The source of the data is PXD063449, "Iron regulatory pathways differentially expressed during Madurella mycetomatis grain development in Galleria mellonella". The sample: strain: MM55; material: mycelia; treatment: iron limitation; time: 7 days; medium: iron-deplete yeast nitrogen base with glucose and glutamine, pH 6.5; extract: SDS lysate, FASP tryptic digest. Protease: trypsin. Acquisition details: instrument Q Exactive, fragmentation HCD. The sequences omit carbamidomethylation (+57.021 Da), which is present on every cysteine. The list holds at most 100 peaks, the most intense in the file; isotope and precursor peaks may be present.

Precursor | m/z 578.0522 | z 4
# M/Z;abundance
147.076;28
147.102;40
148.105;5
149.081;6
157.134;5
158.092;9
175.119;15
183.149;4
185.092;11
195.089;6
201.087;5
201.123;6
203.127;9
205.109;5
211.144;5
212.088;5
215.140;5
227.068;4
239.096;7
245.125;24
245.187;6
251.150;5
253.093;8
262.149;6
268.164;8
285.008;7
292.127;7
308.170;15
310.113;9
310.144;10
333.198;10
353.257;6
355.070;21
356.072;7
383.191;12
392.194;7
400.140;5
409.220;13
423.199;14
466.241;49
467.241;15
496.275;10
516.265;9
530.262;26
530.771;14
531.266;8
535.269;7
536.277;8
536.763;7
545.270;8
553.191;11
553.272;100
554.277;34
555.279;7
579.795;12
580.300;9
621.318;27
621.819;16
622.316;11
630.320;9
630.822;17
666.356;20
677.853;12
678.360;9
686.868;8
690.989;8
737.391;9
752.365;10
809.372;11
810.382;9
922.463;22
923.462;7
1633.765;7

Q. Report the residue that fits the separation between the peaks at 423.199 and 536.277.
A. Gap: 113.078 | Match: leucine or isoleucine (L/I) | Residue mass: 113.084

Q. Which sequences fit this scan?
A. IGHDLSADLHVTLAEALSGFSR [near certain]

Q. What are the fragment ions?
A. y_5 (553.272) | y_4 (466.241) | y_5 isotope (554.277) | b_12-H2O++ (621.318) | b_10++ (530.262) | y_2-NH3 (245.125) | b_9 (922.463) | y_6 (666.356) | b_12-H2O++ isotope (621.819) | y_1 (175.119) | b_3 (308.170) | y_4 isotope (467.241) | b_4 (423.199) | y_3 (409.220) | b_11++ (579.795) | b_13-H2O++ (677.853) | b_12-H2O++ 2nd isotope (622.316) | b_8 (809.372) | b_8 isotope (810.382) | b_12++ (630.320) | b_13-H2O++ isotope (678.360) | y_7 (737.391) | y_1-NH3 (158.092) | GHD internal (310.113) | b_11++ isotope (580.300) | HD internal (253.093) | b_5 (536.277) | b_13++ (686.868) | y_5 2nd isotope (555.279) | b_9 isotope (923.462) | y_3-NH3 (392.194) | y_5-H2O (535.269) | SGF internal (292.127) | y_2 (262.149) | GH internal (195.089) | LS internal (201.123) | AE internal (201.087) | TL internal (215.140) | LH internal (251.150) | y_3++ (205.109)

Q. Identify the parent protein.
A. DnaJ protein xdj1 (MMYC01_207777, A0A175VW78), residues 278 to 299.

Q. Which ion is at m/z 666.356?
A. What appears at m/z 666.356 is y_6, namely the last 6 residues (LSGFSR), charge 1+.

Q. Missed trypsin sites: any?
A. No missed sites.

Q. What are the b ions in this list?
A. b3, b4, b5, b8, b9, b10, b11, b12 and b13.